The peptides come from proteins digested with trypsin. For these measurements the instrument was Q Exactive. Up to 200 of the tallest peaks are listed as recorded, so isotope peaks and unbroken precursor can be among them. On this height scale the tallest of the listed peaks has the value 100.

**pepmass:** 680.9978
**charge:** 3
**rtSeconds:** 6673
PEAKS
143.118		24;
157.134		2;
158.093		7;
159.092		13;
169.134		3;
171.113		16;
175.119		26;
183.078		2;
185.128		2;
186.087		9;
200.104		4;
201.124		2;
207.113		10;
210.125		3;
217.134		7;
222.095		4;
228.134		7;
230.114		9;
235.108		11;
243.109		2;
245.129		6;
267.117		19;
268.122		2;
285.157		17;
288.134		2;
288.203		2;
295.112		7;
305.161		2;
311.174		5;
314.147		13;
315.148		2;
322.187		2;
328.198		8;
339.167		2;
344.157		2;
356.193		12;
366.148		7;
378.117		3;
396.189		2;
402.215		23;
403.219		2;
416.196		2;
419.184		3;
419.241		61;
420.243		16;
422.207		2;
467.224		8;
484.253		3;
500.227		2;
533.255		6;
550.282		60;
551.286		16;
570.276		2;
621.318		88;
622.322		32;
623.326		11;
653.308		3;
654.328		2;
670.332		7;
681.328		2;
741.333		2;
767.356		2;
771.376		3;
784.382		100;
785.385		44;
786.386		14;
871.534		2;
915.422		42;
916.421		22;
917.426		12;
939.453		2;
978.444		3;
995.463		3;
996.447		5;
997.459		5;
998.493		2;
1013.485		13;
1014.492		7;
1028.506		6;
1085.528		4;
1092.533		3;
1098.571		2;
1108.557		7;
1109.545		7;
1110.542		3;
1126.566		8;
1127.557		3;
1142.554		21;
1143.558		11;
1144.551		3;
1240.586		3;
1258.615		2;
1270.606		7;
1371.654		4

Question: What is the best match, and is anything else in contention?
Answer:
1. GLNAQWTQGGLMYAMPFR: confident

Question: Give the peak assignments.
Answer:
mz,ion
143.118,a2
158.093,y1-17
159.092,imm(W)
171.113,b2
175.119,y1
186.087,int. NA
200.104,int. AQ
207.113,int. YA-28
210.125,y3(2+)
217.134,int. PF-28
228.134,int. LN
230.114,int. TQ
235.108,int. YA
243.109,int. QGG
245.129,int. PF
267.117,int. MY-28
268.122,int. MY-28 iso1
285.157,b3
288.134,int. WT
295.112,int. MY
305.161,y2-17
314.147,int. NAQ
315.148,int. QW
322.187,y2
328.198,a4
339.167,b4-17
344.157,int. TQGG
356.193,b4
366.148,int. MYA
402.215,y3-17
403.219,y3-17 iso1
416.196,int. QWT
419.241,y3
420.243,y3 iso1
467.224,b5-17
484.253,b5
500.227,int. NAQW
533.255,y4-17
550.282,y4
551.286,y4 iso1
621.318,y5
622.322,y5 iso1
623.326,y5 iso2
653.308,b6-17
670.332,b6
767.356,y6-17
771.376,b7
784.382,y6
785.385,y6 iso1
786.386,y6 iso2
915.422,y7
916.421,y7 iso1
917.426,y7 iso2
995.463,b10-18
996.447,b10-17
997.459,b10-17 iso1
1013.485,b10
1014.492,b10 iso1
1028.506,y8
1085.528,y9
1098.571,a11
1108.557,b11-18
1109.545,b11-17
1110.542,b11-17 iso1
1126.566,b11
1142.554,y10
1143.558,y10 iso1
1240.586,b12-17
1270.606,y11
1371.654,y12

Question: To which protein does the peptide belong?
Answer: L-aspartate-binding protein / L-glutamate-binding protein / L-glutamine-binding protein / L-asparagine-binding protein (Pden_0793, A1B061), residues 324 to 341.

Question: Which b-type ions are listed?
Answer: b2, b3, b4, b5, b6, b7, b10 and b11.

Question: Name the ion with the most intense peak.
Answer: At m/z 784.382: y6, corresponding to the last 6 residues (YAMPFR), charge 1+.